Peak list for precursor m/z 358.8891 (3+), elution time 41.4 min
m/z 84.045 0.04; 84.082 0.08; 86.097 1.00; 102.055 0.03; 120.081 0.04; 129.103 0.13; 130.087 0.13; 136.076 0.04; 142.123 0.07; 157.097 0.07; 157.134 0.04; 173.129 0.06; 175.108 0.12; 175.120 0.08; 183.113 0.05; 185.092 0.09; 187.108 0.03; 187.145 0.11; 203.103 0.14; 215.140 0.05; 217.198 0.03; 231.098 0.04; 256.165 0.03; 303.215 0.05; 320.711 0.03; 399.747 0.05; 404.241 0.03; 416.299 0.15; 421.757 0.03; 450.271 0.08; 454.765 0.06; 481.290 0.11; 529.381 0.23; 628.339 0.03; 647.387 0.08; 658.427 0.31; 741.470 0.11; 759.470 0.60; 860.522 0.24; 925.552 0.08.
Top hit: ITTTEIIKR
Posterior probability: 99%
PTMs: none; Calculated mass: 1073.6445 Da; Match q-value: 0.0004; Protein: Nucleosome-remodeling factor subunit BPTF (BPTF, Q12830); Protein positions: 1942-1950; Protein's organism: Homo sapiens; Order taken from the database: none
Explained peaks:
m/z 175.120: y(1)
m/z 303.215: y(2)
m/z 416.299: y(3)
m/z 529.381: y(4)
m/z 658.427: y(5)
m/z 759.470: y(6)
m/z 860.522: y(7)
m/z 481.290: y(8)²⁺
m/z 215.140: b(2)
m/z 320.711: y(5)-H2O²⁺
m/z 741.470: y(6)-H2O
m/z 421.757: y(7)-H2O²⁺
m/z 187.145: a(2)
m/z 175.108: internal TT-CO
m/z 185.092: internal TT-H2O
m/z 203.103: internal TT
m/z 231.098: internal TE
m/z 84.045: imm. E-H2O
m/z 84.082: imm. K-NH3
m/z 86.097: imm. L/I
m/z 102.055: imm. E

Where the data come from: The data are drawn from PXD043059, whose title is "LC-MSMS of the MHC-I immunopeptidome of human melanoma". Sample organism: Homo sapiens. These are peptides measured without any protease digest. What were the spectra measured on? orbitrap.